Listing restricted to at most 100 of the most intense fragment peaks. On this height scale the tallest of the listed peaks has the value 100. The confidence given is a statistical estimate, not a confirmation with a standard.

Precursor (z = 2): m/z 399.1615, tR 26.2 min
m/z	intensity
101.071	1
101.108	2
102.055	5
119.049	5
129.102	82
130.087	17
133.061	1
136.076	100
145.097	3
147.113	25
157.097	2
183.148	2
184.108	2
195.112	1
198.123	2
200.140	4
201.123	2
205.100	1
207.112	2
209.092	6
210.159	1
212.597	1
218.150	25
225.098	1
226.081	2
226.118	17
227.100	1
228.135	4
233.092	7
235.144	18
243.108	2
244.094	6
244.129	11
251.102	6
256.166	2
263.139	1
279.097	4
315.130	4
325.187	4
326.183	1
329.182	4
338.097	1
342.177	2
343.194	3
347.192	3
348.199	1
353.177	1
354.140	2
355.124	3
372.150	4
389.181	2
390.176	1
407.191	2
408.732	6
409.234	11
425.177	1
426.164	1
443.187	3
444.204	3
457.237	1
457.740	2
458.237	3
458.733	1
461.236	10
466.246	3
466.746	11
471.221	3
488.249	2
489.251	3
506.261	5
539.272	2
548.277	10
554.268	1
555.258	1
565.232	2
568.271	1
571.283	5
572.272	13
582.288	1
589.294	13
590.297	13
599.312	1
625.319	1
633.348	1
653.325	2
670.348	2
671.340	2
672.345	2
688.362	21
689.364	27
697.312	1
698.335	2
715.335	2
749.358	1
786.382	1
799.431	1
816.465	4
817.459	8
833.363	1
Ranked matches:
  TMDDMGK	more likely than not
Ion assignments:
147.11 y1
565.23 y5
233.09 b2
129.10 y1-H2O
130.09 y1-NH3
205.10 a2
101.11 imm(K)
Another precursor seems to contribute: VYDKVQNEAK, 3+, precursor 398.54. Ions: y2 218.15, b2 263.14, y3 347.19, y4 461.24, b4 506.26, y5 589.29, y6 688.36

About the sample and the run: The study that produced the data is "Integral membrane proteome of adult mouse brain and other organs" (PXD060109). The origin of the sample is Mus musculus. The sample: genotype: wild type; material: intestine; extract: integral membrane fraction (carbonate-extracted); time: adult. Protease for the digest: trypsin.